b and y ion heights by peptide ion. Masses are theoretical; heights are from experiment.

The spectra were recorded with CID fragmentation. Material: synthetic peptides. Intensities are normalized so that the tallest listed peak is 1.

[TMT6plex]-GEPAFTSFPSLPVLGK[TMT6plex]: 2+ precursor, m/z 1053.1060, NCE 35
{376.276, 0.060} [y1],
{416.234, 0.320} [b2],
{433.297, 0.190} [y2],
{513.287, 0.050} [b3],
{546.381, 0.220} [y3],
{584.324, 0.170} [b4],
{645.450, 0.020} [y4],
{731.393, 0.270} [b5],
{742.502, 1.000} [y5],
{832.440, 0.210} [b6],
{845.492, 0.020} [y14^2],
{855.586, 0.120} [y6],
{919.472, 0.280} [b7],
{942.619, 0.090} [y7],
{1039.671, 0.660} [y8],
{1066.541, 0.470} [b8],
{1163.593, 0.030} [b9],
{1186.740, 0.250} [y9],
{1250.625, 0.150} [b10],
{1273.772, 0.290} [y10],
{1363.710, 0.420} [b11],
{1374.819, 0.310} [y11],
{1460.762, 0.020} [b12],
{1521.888, 0.120} [y12],
{1559.831, 0.110} [b13],
{1592.925, 0.020} [y13],
{1672.915, 0.120} [b14],
{1689.978, 0.450} [y14],
{1729.936, 0.040} [b15],
{1819.020, 0.010} [y15]

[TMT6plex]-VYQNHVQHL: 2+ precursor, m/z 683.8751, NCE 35
{248.648, 0.100} [y4^2],
{269.161, 0.190} [y2],
{329.239, 0.040} [b1],
{397.219, 0.050} [y3],
{436.235, 0.080} [b5^2],
{485.769, 0.150} [b6^2],
{492.302, 0.030} [b2],
{496.288, 0.080} [y4],
{549.798, 0.410} [b7^2],
{618.328, 1.000} [b8^2],
{620.361, 0.060} [b3],
{633.347, 0.050} [y5],
{734.403, 0.080} [b4],
{747.390, 0.020} [y6],
{871.462, 0.210} [b5],
{970.531, 0.420} [b6],
{1038.512, 0.040} [y8],
{1098.589, 0.460} [b7]

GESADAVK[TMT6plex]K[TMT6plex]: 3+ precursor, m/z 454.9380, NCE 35
{187.071, 0.080} [b2],
{274.103, 0.050} [b3],
{345.140, 0.060} [b4],
{367.270, 1.000} [y2^2],
{376.276, 0.290} [y1],
{416.805, 0.440} [y3^2],
{452.323, 0.020} [y4^2],
{494.269, 0.310} [b8^2],
{509.837, 0.660} [y5^2],
{531.205, 0.120} [b6],
{545.355, 0.240} [y6^2],
{588.871, 0.640} [y7^2],
{630.273, 0.170} [b7]

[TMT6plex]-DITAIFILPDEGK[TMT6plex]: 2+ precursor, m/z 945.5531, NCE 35
{345.197, 0.090} [b1],
{376.276, 0.060} [y1],
{433.297, 0.170} [y2],
{458.281, 0.080} [b2],
{559.329, 0.100} [b3],
{562.340, 0.290} [y3],
{630.366, 0.330} [b4],
{630.874, 0.080} [y9^2],
{677.367, 0.040} [y4],
{716.916, 0.030} [y11^2],
{743.450, 0.560} [b5],
{773.458, 0.040} [y12^2],
{774.419, 1.000} [y5],
{887.504, 0.450} [y6],
{890.518, 0.490} [b6],
{1000.588, 0.200} [y7],
{1003.603, 0.570} [b7],
{1116.687, 0.450} [b8],
{1147.656, 0.440} [y8],
{1260.740, 0.140} [y9],
{1328.766, 0.080} [b10],
{1331.777, 0.060} [y10],
{1432.825, 0.090} [y11],
{1457.809, 0.030} [b11],
{1514.830, 0.320} [b12],
{1545.909, 0.030} [y12]

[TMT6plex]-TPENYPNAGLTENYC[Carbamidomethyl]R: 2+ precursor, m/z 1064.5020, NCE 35
{331.218, 0.140} [b1],
{335.150, 0.010} [y2],
{498.213, 0.030} [y3],
{557.313, 0.120} [b3],
{612.256, 0.220} [y4],
{647.796, 0.010} [y11^2],
{671.356, 0.220} [b4],
{741.298, 0.050} [y5],
{834.419, 0.340} [b5],
{842.346, 0.130} [y6],
{899.397, 0.150} [y15^2],
{931.472, 0.030} [b6],
{955.430, 0.040} [y7],
{1012.452, 0.170} [y8],
{1045.515, 0.120} [b7],
{1083.489, 0.120} [y9],
{1116.552, 0.090} [b8],
{1173.574, 0.060} [b9],
{1197.532, 0.070} [y10],
{1286.658, 0.080} [b10],
{1294.584, 1.000} [y11],
{1387.706, 0.040} [b11],
{1457.648, 0.190} [y12],
{1516.748, 0.160} [b12],
{1571.691, 0.210} [y13],
{1630.791, 0.040} [b13],
{1700.733, 0.030} [y14],
{1793.854, 0.030} [b14],
{1797.786, 0.720} [y15],
{1953.885, 0.070} [b15]

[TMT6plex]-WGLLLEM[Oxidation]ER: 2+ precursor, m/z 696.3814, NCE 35
{304.162, 0.040} [y2],
{416.250, 0.350} [b1],
{451.197, 0.260} [y3],
{473.271, 0.190} [b2],
{488.760, 0.010} [y8^2],
{580.240, 0.060} [y4],
{586.355, 0.620} [b3],
{699.439, 0.280} [b4],
{806.408, 0.220} [y6],
{812.523, 0.540} [b5],
{919.492, 0.080} [y7],
{941.566, 1.000} [b6],
{976.513, 0.450} [y8],
{1088.601, 0.080} [b7],
{1217.644, 0.260} [b8]